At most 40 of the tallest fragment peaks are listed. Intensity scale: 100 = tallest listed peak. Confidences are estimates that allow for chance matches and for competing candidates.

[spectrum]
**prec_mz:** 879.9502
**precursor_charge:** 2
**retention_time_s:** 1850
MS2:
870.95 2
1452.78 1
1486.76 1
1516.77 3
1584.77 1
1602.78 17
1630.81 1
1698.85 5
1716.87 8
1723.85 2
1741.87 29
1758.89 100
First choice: LERYIYNREEFAR
Estimated confidence: tentative
Measured neutral mass: 1757.886 Da
Peak identities:
1758.89 → prec
1516.77 → y11
870.95 → prec-H2O^2
1584.77 → b12

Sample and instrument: Source organism: Homo sapiens. The sample: strain: C1R.B*07:02; material: B-lymphoblastoid cells; genotype: transfected with HLA-B*07:02; treatment: uninfected; extract: HLA class I peptides immunopurified with W6/32 antibody; fraction: pool 5. The spectra come from peptides that were not subjected to protease digestion. Spectrometer: Q Exactive.